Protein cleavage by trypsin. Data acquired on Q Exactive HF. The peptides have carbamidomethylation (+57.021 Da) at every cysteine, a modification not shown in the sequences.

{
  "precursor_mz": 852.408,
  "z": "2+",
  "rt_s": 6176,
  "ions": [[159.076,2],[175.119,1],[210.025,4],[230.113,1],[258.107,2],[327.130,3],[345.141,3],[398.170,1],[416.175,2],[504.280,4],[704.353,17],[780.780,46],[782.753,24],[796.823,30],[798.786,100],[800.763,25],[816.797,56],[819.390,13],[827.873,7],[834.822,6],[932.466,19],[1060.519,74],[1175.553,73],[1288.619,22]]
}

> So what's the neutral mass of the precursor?
It is 1702.801 Da, since (m/z − 1.00728) × 2 gives that value.

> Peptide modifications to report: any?
No.

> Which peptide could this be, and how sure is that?
SAADALDGALDAESLER
Reliability: 0.99

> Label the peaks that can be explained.
175.119 -> y1 +R, 504.280 -> y4 +SLE, 704.353 -> y6 +AE, 819.390 -> y7 +D, 932.466 -> y8 +L, 1060.519 -> y10 +GA, 1175.553 -> y11 +D, 1288.619 -> y12 +L, 159.076 -> b2 +SA, 230.113 -> b3 +A, 345.141 -> b4 +D, 416.175 -> b5 +A, 327.130 -> b4-H2O, 398.170 -> b5-H2O, 258.107 -> int AAD

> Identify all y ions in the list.
y1, y4, y6, y7, y8, y10, y11 and y12.

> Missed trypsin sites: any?
Count: 0.